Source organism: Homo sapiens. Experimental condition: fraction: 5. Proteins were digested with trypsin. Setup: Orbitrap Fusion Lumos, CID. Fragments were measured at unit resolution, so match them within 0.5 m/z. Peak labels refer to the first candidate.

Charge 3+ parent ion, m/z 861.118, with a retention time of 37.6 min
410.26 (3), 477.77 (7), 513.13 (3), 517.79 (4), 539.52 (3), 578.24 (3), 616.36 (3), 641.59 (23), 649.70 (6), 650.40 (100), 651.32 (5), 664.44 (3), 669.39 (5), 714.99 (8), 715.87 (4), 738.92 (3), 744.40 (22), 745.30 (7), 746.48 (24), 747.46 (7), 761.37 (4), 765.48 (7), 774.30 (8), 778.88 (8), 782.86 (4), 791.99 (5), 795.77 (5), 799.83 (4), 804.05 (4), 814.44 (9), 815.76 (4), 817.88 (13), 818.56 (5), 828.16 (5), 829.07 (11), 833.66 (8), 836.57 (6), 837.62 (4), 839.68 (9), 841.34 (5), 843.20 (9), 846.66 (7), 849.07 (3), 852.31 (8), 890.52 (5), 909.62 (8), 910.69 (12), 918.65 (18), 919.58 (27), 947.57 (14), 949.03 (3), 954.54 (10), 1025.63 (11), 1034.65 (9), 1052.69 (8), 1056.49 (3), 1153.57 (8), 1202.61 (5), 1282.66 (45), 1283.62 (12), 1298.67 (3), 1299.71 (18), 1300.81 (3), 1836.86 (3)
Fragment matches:
746.48	y5
833.66	y6 +S
890.52	y7 +G
947.57	y8 +G
1034.65	y9 +S
517.79	y9^2
1202.61	y11 +PA
1299.71	y12 +P
650.40	y12^2
714.99	y13^2 +E
778.88	y14^2 +Q
814.44	y15^2 +A
919.58	y17^2 +PL
616.36	b6
744.40	b7 +Q
841.34	b8 +P
954.54	b9 +L
477.77	b9^2
1025.63	b10 +A
1153.57	b11 +Q
1282.66	b12 +E
738.92	b14^2 +PP
817.88	b16^2 +AS
846.66	b17^2 +G
918.65	b19^2 +GS
910.69	y17-H2O^2
765.48	b15-H2O^2
909.62	b19-H2O^2
641.59	y12-H2O^2 or b12^2
745.30	b7 M+1
747.46	y5 M+1
1283.62	b12 M+1
1300.81	y12 M+1
ID: RATASEQPLAQEPPASGGSPATTK[TMT6plex]
Match confidence: 99%
Modifications: a TMT 6/10/11-plex tag on K24; Calculated monoisotopic mass: 2580.3346 Da; Backbone bonds with an ion: 14 of 23; Source protein: Ladinin-1 (LAD1, O00515); Location: 283-306; Neutral mass: 2580.332 Da; Stretches of unproven order: R1-E6, P20-K24